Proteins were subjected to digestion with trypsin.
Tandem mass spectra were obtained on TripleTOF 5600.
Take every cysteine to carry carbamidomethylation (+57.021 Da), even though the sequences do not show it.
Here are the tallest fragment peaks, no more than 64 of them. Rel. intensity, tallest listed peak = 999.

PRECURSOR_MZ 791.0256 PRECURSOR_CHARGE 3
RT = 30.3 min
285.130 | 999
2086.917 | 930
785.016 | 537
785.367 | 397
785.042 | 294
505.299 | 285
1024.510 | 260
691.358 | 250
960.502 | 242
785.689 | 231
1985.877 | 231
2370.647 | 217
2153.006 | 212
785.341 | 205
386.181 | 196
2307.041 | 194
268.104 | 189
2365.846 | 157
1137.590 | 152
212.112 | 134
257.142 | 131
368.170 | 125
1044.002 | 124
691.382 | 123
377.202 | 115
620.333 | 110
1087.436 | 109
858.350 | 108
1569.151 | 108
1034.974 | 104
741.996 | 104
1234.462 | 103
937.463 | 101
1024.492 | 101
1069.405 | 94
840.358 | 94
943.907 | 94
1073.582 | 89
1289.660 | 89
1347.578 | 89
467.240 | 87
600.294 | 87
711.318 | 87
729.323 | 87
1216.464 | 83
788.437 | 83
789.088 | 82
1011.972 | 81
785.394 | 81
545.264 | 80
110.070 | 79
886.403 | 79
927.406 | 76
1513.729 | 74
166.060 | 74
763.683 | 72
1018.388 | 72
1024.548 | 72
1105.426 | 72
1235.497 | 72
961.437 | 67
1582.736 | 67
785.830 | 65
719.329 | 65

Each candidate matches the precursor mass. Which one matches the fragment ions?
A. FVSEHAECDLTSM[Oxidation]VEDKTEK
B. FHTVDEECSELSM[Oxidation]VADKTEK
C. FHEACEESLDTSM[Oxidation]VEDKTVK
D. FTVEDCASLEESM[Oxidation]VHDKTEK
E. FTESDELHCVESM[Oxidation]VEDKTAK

FHTVDEECSELSM[Oxidation]VADKTEK (B). Counting the matched b and y ions gives 4 for A, 19 for B, 4 for C, 3 for D and 4 for E.

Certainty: near certain, 99%
Fragment matches: imm H at 110.070 | a2 at 257.142 | b2 at 285.130 | b3-H2O at 368.170 | y3 at 377.202 | b3 at 386.181 | b4-H2O at 467.240 | y4 at 505.299 | y5 at 620.333 | y6 at 691.358 | b6-H2O at 711.318 | b6 at 729.323 | y19³⁺ at 741.996 | p-H2O³⁺ at 785.016 | p-NH3³⁺ at 785.341 | b7-H2O at 840.358 | b7 at 858.350 | y15²⁺ at 886.403 | y8 at 937.463 | y16²⁺ at 943.907 | y9-CH4SO at 960.502 | b8 at 1018.388 | y9 at 1024.492 | y18-H2O²⁺ at 1034.974 | y10-CH4SO at 1073.582 | b9-H2O at 1087.436 | b9 at 1105.426 | y10 at 1137.590 | b10-H2O at 1216.464 | b10 at 1234.462 | y12-CH4SO at 1289.660 | b11 at 1347.578 | y17 at 1985.877 | y18 at 2086.917